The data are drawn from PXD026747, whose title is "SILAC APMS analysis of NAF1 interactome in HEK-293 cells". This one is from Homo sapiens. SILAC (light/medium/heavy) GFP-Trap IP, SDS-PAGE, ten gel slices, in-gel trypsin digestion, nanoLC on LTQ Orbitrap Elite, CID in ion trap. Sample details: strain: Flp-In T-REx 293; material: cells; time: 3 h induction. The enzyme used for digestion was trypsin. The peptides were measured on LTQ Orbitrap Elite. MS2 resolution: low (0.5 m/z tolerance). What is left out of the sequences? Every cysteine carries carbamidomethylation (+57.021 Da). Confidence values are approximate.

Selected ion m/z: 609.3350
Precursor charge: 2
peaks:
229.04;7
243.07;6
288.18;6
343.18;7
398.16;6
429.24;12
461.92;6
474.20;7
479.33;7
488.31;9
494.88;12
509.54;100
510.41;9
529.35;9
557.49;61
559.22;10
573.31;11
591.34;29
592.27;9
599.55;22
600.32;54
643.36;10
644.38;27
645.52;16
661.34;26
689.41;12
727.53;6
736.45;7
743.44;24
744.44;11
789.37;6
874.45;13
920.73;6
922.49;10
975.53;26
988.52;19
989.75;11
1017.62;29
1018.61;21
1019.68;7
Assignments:
  429.24 y3+
  689.41 y5+
  874.45 y7+
  975.53 y8+
  488.31 y8++
  243.07 b2+
  529.35 b5+
  789.37 b7+
  479.33 y8-H2O++
  600.32 p-H2O++
Candidates:
#1 LETGQFLTFR[Label:13C(6)], probability 70%
#2 none of these, probability 30%